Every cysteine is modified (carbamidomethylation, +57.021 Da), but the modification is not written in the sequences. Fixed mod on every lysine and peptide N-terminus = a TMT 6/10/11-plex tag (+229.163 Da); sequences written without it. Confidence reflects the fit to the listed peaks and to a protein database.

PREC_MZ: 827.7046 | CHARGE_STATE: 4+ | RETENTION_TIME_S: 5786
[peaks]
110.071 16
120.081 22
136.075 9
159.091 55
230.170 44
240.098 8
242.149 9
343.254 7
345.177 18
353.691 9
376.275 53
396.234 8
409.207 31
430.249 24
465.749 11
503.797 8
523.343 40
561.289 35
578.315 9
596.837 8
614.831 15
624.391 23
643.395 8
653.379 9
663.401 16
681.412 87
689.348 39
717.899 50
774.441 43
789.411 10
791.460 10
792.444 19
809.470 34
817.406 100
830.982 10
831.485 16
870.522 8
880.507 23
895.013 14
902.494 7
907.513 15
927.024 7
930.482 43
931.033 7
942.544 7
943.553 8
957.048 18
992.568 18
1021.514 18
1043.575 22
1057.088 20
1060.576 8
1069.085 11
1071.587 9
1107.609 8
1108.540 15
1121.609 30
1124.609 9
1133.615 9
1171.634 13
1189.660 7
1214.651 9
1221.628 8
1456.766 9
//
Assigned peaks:
imm F: 120.081
imm W: 159.091
cleaved tag: 230.170
internal-QI: 242.149
y1: 376.275
y5-H2O++: 396.234
b2: 430.249
y2: 523.343
b3: 561.289
y3: 624.391
internal-GLDK: 643.395
y4-H2O: 663.401
y4: 681.412
b4: 689.348
a5: 789.411
y5-H2O: 791.460
y5-NH3: 792.444
y5: 809.470
b5: 817.406
y6: 880.507
a6: 902.494
b12++: 907.513
b6: 930.482
b13++: 957.048
b14++: 992.568
b7: 1043.575
b15++: 1057.088
y15-NH3++: 1060.576
y15++: 1069.085
b16++: 1121.609
y16-NH3++: 1124.609
b8: 1171.634
y17++: 1189.660
b17++: 1214.651
b11: 1456.766
Best hit: AEMQQILQGLDKVAEEWAQGTFK
Estimated confidence: near certain
Modified residues: only the fixed ones; Chemical formula: C140[13C]12H242N33[15N]3O43S; Mass error: +0.1 ppm; Intensity explained: 70%; Bond coverage: 19 of 22; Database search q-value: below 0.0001; Source protein: Argininosuccinate lyase (Asl, Q91YI0); Protein positions: 58-80; Taxon: Mus musculus; Observed mass: 3306.789 Da; Stretches of unproven order: A1-E2, G9-D11

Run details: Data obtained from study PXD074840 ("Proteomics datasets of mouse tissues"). The sample comes from Mus musculus. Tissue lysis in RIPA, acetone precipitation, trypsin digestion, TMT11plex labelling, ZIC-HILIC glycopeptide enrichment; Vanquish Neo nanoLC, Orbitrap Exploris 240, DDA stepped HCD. Conditions of this sample: strain: C57BL/6N; sex: male and female mixed in TMT set. Protein cleavage by trypsin. Instrument: Orbitrap Exploris 240; fragmentation: HCD.